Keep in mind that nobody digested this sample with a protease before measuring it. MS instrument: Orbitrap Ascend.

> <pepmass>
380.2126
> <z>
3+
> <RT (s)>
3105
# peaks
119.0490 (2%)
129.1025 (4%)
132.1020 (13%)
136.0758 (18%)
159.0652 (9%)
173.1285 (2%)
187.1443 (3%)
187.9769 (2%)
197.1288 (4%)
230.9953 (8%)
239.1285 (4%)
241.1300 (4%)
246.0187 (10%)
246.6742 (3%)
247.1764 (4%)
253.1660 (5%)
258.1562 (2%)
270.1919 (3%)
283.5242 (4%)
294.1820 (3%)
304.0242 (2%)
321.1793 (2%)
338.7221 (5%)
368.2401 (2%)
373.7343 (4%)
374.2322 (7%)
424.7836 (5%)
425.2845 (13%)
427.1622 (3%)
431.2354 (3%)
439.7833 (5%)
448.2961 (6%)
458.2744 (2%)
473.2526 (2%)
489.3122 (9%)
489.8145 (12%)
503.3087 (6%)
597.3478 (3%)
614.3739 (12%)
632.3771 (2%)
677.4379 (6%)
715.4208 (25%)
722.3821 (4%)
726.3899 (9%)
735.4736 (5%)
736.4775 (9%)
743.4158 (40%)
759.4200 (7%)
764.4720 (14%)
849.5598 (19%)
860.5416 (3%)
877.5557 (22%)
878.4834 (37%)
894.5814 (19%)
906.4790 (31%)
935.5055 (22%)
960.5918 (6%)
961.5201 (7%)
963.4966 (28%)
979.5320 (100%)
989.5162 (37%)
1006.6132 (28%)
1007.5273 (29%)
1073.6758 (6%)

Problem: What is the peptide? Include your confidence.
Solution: TRSLREYTL
Match probability: 99%

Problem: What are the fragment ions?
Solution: [(132.1020, "y1"), (136.0758, "imm(Y)"), (241.1300, "b2-NH3"), (258.1562, "b2"), (458.2744, "b4"), (597.3478, "b5-NH3"), (614.3739, "b5"), (715.4208, "a6"), (726.3899, "b6-NH3"), (743.4158, "b6"), (878.4834, "a7"), (906.4790, "b7"), (979.5320, "a8"), (989.5162, "b8-H2O"), (1007.5273, "b8")]